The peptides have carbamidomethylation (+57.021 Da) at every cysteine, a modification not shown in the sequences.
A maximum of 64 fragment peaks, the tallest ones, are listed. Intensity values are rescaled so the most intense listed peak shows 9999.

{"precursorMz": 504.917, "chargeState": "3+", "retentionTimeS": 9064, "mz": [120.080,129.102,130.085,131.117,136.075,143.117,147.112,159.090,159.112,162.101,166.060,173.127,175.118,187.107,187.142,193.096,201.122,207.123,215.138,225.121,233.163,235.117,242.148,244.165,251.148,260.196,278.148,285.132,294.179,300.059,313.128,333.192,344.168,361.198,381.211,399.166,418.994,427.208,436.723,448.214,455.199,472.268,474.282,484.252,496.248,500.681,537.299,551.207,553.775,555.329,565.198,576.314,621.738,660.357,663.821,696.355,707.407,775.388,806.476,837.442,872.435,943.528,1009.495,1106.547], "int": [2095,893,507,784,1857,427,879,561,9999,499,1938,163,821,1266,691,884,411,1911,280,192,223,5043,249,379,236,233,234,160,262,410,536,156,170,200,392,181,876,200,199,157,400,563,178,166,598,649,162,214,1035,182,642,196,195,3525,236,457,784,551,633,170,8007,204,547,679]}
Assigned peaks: 159.112 = a2; 872.435 = y6; 235.117 = int PH; 660.357 = y4; 207.123 = int PH-CO; 136.075 = imm Y; 187.107 = b2; 553.775 = y8(2+); 175.118 = y1; 1106.547 = y8; 496.248 = y7-H2O(2+); 159.090 = imm W; 775.388 = y5; 1009.495 = y7; 455.199 = int GYPH; 663.821 = y10(2+); 361.198 = y2; 436.723 = y6(2+); 399.166 = int PDW; 474.282 = y3; 344.168 = y2-NH3
Best candidate: SVGYPHPDWIWR 0.99
Mods: none
Calculated mass: 1511.7310 Da
Share of listed intensity explained: 65%
Backbone bonds with an ion: 9 of 11
From protein: Neuroplastin (NPTN, Q9Y639)
Protein positions: 261-272
Organism: Homo sapiens
Measured neutral mass: 1511.729 Da

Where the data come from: Organisms in this study: Homo sapiens and Mus musculus. Conditions of this sample: material: iPSC-derived cardiomyocytes; time: day 12 of differentiation; extract: mitochondria-enriched protein extract. enzyme=trypsin. The data come from Q Exactive.